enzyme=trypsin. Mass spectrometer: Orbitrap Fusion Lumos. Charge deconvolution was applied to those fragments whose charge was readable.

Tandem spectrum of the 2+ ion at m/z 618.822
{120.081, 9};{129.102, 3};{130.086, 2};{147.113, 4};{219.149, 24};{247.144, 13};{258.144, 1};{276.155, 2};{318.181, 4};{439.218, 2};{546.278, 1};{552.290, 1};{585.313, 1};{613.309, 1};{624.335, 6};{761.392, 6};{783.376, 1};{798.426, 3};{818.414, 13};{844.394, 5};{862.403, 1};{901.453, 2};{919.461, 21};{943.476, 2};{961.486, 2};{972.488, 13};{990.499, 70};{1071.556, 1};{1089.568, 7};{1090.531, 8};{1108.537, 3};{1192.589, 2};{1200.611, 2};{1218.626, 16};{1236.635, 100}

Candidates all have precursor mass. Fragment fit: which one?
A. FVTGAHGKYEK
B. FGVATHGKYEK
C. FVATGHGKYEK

Option C: FVATGHGKYEK.

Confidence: confident, 99%
Assignments:
y1: 147.113
y2: 276.155
y3: 439.218
y5: 624.335
y6: 761.392
y7: 818.414
y8: 919.461
y9: 990.499
y10: 1089.568
b2: 247.144
b3: 318.181
b6: 613.309
b8: 798.426
b9: 961.486
b10: 1090.531
y1-H2O: 129.102
y1-NH3: 130.086
y2-H2O: 258.144
y8-H2O: 901.453
y9-H2O: 972.488
y10-H2O: 1071.556
b9-H2O: 943.476
a2: 219.149
a6: 585.313
precursor: 1236.635
immonium F: 120.081